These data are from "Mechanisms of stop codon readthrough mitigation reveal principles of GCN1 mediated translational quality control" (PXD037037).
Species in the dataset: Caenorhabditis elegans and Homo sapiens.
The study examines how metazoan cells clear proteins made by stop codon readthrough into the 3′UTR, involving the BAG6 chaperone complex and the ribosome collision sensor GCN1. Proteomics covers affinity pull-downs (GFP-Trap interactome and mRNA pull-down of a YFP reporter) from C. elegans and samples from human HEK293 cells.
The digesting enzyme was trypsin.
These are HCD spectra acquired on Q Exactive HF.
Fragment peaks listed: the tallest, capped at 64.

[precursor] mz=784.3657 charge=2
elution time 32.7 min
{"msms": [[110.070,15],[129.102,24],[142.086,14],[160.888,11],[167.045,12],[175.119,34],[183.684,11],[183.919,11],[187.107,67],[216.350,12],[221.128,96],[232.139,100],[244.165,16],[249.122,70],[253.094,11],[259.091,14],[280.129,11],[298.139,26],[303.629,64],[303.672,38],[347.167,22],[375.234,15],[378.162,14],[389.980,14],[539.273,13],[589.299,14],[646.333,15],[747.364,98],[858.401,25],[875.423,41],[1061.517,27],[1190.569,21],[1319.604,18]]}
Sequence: TFEEK[Carboxymethyl]QGTEIDGR
Chance of being right: 75%
Precursor neutral mass: 1566.717 Da
Ions assigned:
175.119 y_1
232.139 y_2
347.167 y_3
589.299 y_5
747.364 y_7
875.423 y_8
1061.517 y_9
1190.569 y_10
1319.604 y_11
249.122 b_2
378.162 b_3
858.401 y_8-17
221.128 a_2
259.091 internal-EE